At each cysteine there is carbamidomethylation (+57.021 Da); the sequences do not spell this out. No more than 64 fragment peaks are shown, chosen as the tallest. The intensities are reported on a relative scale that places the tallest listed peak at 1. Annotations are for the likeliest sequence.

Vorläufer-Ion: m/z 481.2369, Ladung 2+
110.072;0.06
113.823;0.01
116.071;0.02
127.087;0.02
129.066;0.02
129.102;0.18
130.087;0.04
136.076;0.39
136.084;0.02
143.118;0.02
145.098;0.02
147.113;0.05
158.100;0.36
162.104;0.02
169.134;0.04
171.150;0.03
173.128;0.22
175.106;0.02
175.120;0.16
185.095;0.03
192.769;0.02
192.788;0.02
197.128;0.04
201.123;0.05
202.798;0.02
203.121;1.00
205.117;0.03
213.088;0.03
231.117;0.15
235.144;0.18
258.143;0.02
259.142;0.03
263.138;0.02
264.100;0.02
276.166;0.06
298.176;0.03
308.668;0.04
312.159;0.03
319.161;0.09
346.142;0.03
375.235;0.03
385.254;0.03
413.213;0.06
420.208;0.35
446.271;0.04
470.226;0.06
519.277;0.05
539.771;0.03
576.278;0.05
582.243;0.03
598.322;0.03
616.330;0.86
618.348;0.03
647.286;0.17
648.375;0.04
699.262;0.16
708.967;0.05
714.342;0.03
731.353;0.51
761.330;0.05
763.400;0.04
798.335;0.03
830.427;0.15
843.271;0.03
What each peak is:
203.121 a2
616.330 y6
731.353 y7
420.208 y4
173.128 int. VT-CO
129.102 y1-H2O
830.427 y8
231.117 b2
319.161 y3
470.226 int. PVTGD
147.113 y1
519.277 y5
201.123 int. VT
130.087 y1-NH3
197.128 int. PV
308.668 y6++
169.134 int. PV-CO
598.322 y6-H2O
346.142 b3
213.088 int. DP
298.176 int. PVT
258.143 int. VTG
Peptide call: MVDPVTGDK, very strong, 99%
Chemical formula: C40H68N10O15S; Intensity explained: 61%; Cleavages seen: 7 of 8; Observed mass: 960.459 Da; Order not fixed by the main ion series: G7-D8

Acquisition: The sample comes from Homo sapiens. MS2 fragmentation method: HCD.